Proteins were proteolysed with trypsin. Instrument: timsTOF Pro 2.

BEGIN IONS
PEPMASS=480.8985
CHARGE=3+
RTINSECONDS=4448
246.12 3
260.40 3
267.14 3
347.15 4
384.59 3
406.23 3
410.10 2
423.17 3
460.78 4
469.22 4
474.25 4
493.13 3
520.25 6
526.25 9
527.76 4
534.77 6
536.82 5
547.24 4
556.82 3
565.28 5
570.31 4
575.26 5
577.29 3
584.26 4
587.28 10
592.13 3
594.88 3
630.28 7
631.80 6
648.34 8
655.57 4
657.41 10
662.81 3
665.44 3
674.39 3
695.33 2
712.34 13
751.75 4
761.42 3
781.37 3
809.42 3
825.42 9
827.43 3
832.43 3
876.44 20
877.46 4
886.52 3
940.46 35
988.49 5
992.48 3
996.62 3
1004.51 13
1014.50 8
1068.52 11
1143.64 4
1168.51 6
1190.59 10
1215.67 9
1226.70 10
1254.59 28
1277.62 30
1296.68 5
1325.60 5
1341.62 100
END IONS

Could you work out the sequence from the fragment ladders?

Neutral precursor mass: 1439.674 Da, from m/z 480.8985 at charge 3+.

The y-ion series, read from the C-terminus, with a start of 19.018 (water plus a proton):
y ion 469.22: +450.20 = a stretch of undetermined residues
y ion 584.26: +115.04 = D
y ion 712.34: +128.08 = K
y ion 825.42: +113.08 = L/I
y ion 940.46: +115.04 = D
y ion 1068.52: +128.06 = Q
y ion 1254.59: +186.07 = W
y ion 1341.62: +87.03 = S
Gap from the last y ion to MH+: 99.06 = V

These singly charged ions give only part of the sequence: VSWQDLKD<gap 450.20>. L = Leu or Ile.

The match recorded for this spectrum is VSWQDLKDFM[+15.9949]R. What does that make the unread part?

450.20 Da is FM[+15.9949]R, whose residues add up to 450.205.
The whole peptide comes to 1439.687 Da, against 1439.674 measured.

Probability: 99%
Fragment matches: 469.22 y3, 584.26 y4, 712.34 y5, 825.42 y6, 940.46 y7, 1068.52 y8, 534.77 y8^2, 1254.59 y9, 1341.62 y10, 520.25 y4-CH4SO, 695.33 y5-NH3, 526.25 y8-NH3^2, 662.81 y10-NH3^2